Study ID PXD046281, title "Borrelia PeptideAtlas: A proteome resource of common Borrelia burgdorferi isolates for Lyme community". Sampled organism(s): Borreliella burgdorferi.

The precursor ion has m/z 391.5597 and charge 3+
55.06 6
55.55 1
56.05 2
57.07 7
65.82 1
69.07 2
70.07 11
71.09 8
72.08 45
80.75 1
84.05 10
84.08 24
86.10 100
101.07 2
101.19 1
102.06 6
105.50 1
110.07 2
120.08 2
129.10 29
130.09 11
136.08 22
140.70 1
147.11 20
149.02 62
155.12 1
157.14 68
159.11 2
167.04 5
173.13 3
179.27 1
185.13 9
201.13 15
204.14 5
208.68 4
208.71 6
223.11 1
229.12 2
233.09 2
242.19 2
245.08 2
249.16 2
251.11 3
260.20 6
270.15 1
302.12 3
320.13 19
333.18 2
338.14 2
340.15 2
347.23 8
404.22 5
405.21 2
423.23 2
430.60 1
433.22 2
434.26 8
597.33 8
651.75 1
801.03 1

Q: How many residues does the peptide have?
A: Number of residues: 10.

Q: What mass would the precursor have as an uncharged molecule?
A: That works out to 1171.657 Da: (m/z − 1.00728) × 3.

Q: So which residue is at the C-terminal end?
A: Lysine [K].

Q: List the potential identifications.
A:
  (+42.01)-NIQILDSSLK, probability 99%

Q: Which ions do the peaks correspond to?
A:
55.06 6 ?
55.55 1 ?
56.05 2 ?
57.07 7 ?
65.82 1 ?
69.07 2 ?
70.07 11 ?
71.09 8 ?
72.08 45 ?
80.75 1 ?
84.05 10 imm. Q-NH3
84.08 24 imm. K-NH3
86.10 100 imm. L/I
101.07 2 imm. Q
101.19 1 ?
102.06 6 ?
105.50 1 ?
110.07 2 ?
120.08 2 ?
129.10 29 y1-H2O
130.09 11 y1-NH3
136.08 22 ?
140.70 1 ?
147.11 20 y1
149.02 62 ?
155.12 1 ?
157.14 68 ?
159.11 2 ?
167.04 5 ?
173.13 3 ?
179.27 1 ?
185.13 9 ?
201.13 15 ?
204.14 5 ?
208.68 4 ?
208.71 6 ?
223.11 1 ?
229.12 2 ?
233.09 2 ?
242.19 2 y2-H2O
245.08 2 ?
249.16 2 ?
251.11 3 ?
260.20 6 y2
270.15 1 b2
302.12 3 ?
320.13 19 ?
333.18 2 ?
338.14 2 ?
340.15 2 ?
347.23 8 y3
404.22 5 ?
405.21 2 ?
423.23 2 ?
430.60 1 ?
433.22 2 ?
434.26 8 y4
597.33 8 ?
651.75 1 ?
801.03 1 ?

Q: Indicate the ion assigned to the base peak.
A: m/z: 86.10 | Ion: imm. L/I | Description: the immonium ion of leucine or isoleucine

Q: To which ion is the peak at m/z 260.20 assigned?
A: The ion at m/z 260.20 is y2, corresponding to the last 2 residues (LK), charge 1+.